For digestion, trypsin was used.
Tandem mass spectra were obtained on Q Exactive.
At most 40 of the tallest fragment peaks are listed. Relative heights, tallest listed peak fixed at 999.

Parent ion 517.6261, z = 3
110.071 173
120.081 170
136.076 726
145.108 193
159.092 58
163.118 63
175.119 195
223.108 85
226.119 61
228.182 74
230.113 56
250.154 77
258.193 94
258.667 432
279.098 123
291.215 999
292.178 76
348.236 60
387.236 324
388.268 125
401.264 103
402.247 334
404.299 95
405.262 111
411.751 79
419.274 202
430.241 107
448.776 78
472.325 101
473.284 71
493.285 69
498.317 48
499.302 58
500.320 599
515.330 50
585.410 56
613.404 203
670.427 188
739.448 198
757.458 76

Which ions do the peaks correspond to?
y1 +K(itraq4) 291.22 | y2 +Q 419.27 | y3²⁺ +P 258.67 | b1 +(itraq4)-I 258.19 | b2 +E 387.24 | b3 +L 500.32 | b4 +L 613.40 | b5 +G 670.43 | b6 +S 757.46 | y2-H2O 401.26 | y2-NH3 402.25 | y3-H2O 498.32 | y3-NH3 499.30 | y3-NH3²⁺ 250.15 | b6-H2O 739.45 | a3 472.33 | a4 585.41 | int PQ 226.12 | int YD 279.10 | Y immonium 136.08 | tag ion 145.11

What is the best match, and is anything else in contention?
(itraq4)-IELLGSYDPQK(itraq4)
Match probability: 99%

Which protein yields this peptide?
Low molecular weight phosphotyrosine protein phosphatase (Acp1, Q9D358), residues 114 to 124.

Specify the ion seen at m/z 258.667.
The peak at m/z 258.667 comes from y3²⁺, that is, the last 3 residues (PQK), charge 2+.

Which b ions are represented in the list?
b1, b2, b3, b4, b5 and b6.

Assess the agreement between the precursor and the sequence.
Error -2.0 ppm vs. calculated m/z 517.6271.